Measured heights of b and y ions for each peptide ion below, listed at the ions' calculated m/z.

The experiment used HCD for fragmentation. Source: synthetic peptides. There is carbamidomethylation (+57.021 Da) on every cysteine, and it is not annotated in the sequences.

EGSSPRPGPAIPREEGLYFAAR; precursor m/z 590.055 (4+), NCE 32
175.119	60	y1
187.071	20	b2
232.634	30	y4²⁺
246.156	40	y2
314.166	20	y5²⁺
317.193	160	y3
464.262	260	y4
530.619	20	y14³⁺
627.325	120	y5
634.011	50	y17³⁺
654.838	699	y11²⁺
666.362	999	y18³⁺
695.373	240	y19³⁺
711.380	100	y12²⁺
716.371	10	b14²⁺
724.383	230	y20³⁺
740.409	10	y6
743.391	180	y21³⁺
746.899	160	y13²⁺
795.425	80	y14²⁺
797.430	40	y7
809.403	10	b16²⁺
823.936	60	y15²⁺
872.462	160	y16²⁺
926.473	10	y8
1055.516	10	y9

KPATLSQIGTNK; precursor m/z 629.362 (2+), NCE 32
147.113	190	y1
226.155	260	b2
261.156	320	y2
297.192	130	b3
362.203	130	y3
398.240	80	b4
419.225	430	y4
481.269	20	y9²⁺
499.287	30	b10²⁺
511.324	140	b5
532.309	270	y5
556.309	250	b11²⁺
565.314	569	y11²⁺
660.367	100	y6
726.414	220	b7
747.400	509	y7
839.499	210	b8
860.484	280	y8
896.520	110	b9
961.531	519	y9
997.568	150	b10
1032.568	579	y10
1111.611	190	b11
1129.621	999	y11

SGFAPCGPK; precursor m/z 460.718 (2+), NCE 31
145.061	80	b2
147.113	30	y1
244.166	40	y2
279.639	150	y5²⁺
292.129	260	b3
301.187	150	y3
315.157	30	y6²⁺
363.166	20	b4
461.218	100	y4
558.270	999	y5
629.308	579	y6
776.376	150	y7
833.397	70	y8

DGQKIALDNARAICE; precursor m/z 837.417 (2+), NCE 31
148.060	33	y1
173.056	67	b2
301.114	283	b3
308.091	150	y2
429.209	166	b4
542.293	400	b5
591.815	33	b11²⁺
613.330	200	b6
627.333	50	b12²⁺
648.313	50	y5
683.875	133	b13²⁺
687.364	233	y12²⁺
719.350	50	y6
726.414	83	b7
751.393	33	y13²⁺
763.891	83	b14²⁺
779.904	183	y14²⁺
833.393	250	y7
841.441	50	b8
948.420	316	y8
1061.504	333	y9
1132.542	999	y10
1182.623	17	b11
1245.626	500	y11
1366.744	33	b13
1373.721	67	y12

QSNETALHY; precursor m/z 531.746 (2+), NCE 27
182.081	120	y1
216.098	290	b2
319.140	999	y2
330.141	30	b3
424.201	100	y7²⁺
441.209	250	b8²⁺
459.183	40	b4
467.717	30	y8²⁺
503.261	719	y4
604.309	679	y5
631.268	10	b6
733.352	170	y6
744.352	20	b7
847.394	240	y7
881.411	10	b8
934.427	150	y8